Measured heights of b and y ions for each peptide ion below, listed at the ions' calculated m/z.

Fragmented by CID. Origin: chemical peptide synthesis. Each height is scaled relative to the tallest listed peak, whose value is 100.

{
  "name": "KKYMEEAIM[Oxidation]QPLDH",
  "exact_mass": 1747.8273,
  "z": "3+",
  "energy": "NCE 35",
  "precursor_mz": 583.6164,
  "peaks": [[241.1239,3.41,"y4++"],[257.1972,3.32,"b2"],[271.1037,8.14,"y2"],[276.1541,5.65,"b4++"],[305.1532,1.16,"y5++"],[340.6754,1.51,"b5++"],[378.6709,31.20,"y6++"],[384.1878,4.16,"y3"],[405.1967,4.35,"b6++"],[420.2605,3.16,"b3"],[435.2129,22.58,"y7++"],[440.7153,16.56,"b7++"],[470.7315,6.54,"y8++"],[481.2405,83.89,"y4"],[497.2573,45.07,"b8++"],[535.2527,4.98,"y9++"],[551.3010,18.14,"b4"],[570.7750,30.49,"b9++"],[599.7740,1.42,"y10++"],[609.2991,16.22,"y5"],[634.8043,59.42,"b10++"],[665.2943,2.66,"y11++"],[680.3436,14.18,"b5"],[683.3307,3.58,"b11++"],[739.8727,14.70,"b12++"],[746.8260,3.49,"y12++"],[756.3345,100.00,"y6"],[797.3862,39.36,"b13++"],[809.3862,15.75,"b6"],[810.8735,18.49,"y13++"],[869.4186,13.92,"y7"],[880.4233,25.63,"b7"],[940.4557,6.07,"y8"],[993.5074,20.64,"b8"],[1069.4983,1.16,"y9"],[1140.5427,4.39,"b9"],[1198.5409,0.05,"y10"],[1268.6013,1.44,"b10"]]
}

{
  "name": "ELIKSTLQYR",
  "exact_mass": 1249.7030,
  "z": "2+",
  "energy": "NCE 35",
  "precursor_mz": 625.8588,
  "peaks": [[175.1190,0.51,"y1"],[243.1339,15.64,"b2"],[286.1761,1.96,"b5++"],[336.7000,0.44,"b6++"],[338.1823,13.00,"y2"],[340.6899,1.27,"y5++"],[356.2180,9.39,"b3"],[384.2060,1.19,"y6++"],[393.2420,0.61,"b7++"],[448.2534,37.30,"y7++"],[457.2713,2.96,"b8++"],[466.2408,11.84,"y3"],[484.3130,4.87,"b4"],[504.7955,31.84,"y8++"],[538.8030,3.99,"b9++"],[561.3375,31.88,"y9++"],[571.3450,11.83,"b5"],[579.3250,18.24,"y4"],[672.3926,3.27,"b6"],[680.3726,28.74,"y5"],[767.4046,100.00,"y6"],[785.4767,4.17,"b7"],[895.4996,46.34,"y7"],[913.5353,3.53,"b8"],[1008.5837,11.99,"y8"],[1076.5986,6.99,"b9"],[1121.6677,2.84,"y9"]]
}

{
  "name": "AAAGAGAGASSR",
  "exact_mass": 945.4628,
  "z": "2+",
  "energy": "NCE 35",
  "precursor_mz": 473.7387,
  "peaks": [[143.0815,2.56,"b2"],[175.1190,5.83,"y1"],[214.1186,5.36,"b3"],[262.1510,13.96,"y2"],[271.1401,15.65,"b4"],[274.6430,0.96,"y6++"],[303.1537,3.98,"y7++"],[338.6723,7.25,"y8++"],[342.1772,52.00,"b5"],[349.1830,27.10,"y3"],[399.1987,18.47,"b6"],[402.7016,82.91,"y10++"],[420.2201,23.84,"y4"],[438.2201,11.71,"y11++"],[477.2416,0.80,"y5"],[527.2573,10.77,"b8"],[548.2787,30.81,"y6"],[598.2944,15.26,"b9"],[605.3002,100.00,"y7"],[676.3373,16.81,"y8"],[685.3264,5.57,"b10"],[733.3588,32.98,"y9"],[772.3584,2.35,"b11"],[804.3959,13.16,"y10"],[875.4330,0.87,"y11"]]
}

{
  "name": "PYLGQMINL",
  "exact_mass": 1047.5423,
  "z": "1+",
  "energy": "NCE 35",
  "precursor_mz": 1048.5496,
  "peaks": [[359.2289,1.71,"y3"],[374.2074,9.31,"b3"],[431.2289,6.90,"b4"],[490.2694,2.10,"y4"],[559.2875,32.98,"b5"],[618.3279,8.11,"y5"],[675.3494,9.31,"y6"],[690.3279,77.73,"b6"],[788.4335,19.43,"y7"],[803.4120,100.00,"b7"],[917.4550,63.28,"b8"],[951.4968,2.91,"y8"]]
}

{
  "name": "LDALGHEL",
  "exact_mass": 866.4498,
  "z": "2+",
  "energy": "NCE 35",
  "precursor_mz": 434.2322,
  "peaks": [[132.1019,0.67,"y1"],[229.1183,56.98,"b2"],[261.1445,0.94,"y2"],[284.6581,0.16,"y5++"],[300.1554,33.35,"b3"],[304.1635,0.04,"b6++"],[320.1767,5.27,"y6++"],[368.6848,8.68,"b7++"],[377.6901,1.56,"y7++"],[398.2034,3.09,"y3"],[413.2395,17.11,"b4"],[455.2249,84.86,"y4"],[470.2609,0.67,"b5"],[568.3090,32.52,"y5"],[607.3198,1.96,"b6"],[639.3461,100.00,"y6"],[736.3624,4.53,"b7"],[754.3730,16.11,"y7"]]
}

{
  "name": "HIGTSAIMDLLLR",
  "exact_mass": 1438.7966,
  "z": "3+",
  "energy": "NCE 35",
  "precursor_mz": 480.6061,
  "peaks": [[154.5895,0.41,"b3++"],[175.1190,20.51,"y1"],[201.1472,3.68,"y3++"],[205.1133,3.66,"b4++"],[248.6293,1.66,"b5++"],[257.6892,3.98,"y4++"],[284.1479,5.83,"b6++"],[288.2030,63.92,"y2"],[308.1717,4.12,"b3"],[315.2027,10.38,"y5++"],[340.6899,37.13,"b7++"],[380.7229,63.33,"y6++"],[401.2871,59.03,"y3"],[406.2102,54.98,"b8++"],[409.2194,16.32,"b4"],[437.2650,46.90,"y7++"],[496.2514,3.98,"b5"],[514.3712,29.66,"y4"],[516.2995,4.85,"y9++"],[520.2657,65.67,"b10++"],[567.2885,72.17,"b6"],[576.8077,100.00,"b11++"],[595.3341,1.36,"y11++"],[629.3981,58.79,"y5"],[633.3497,46.63,"b12++"],[680.3726,66.85,"b7"],[760.4386,58.89,"y6"],[811.4131,3.23,"b8"],[873.5226,2.12,"y7"],[926.4400,6.00,"b9"],[1039.5240,1.40,"b10"]]
}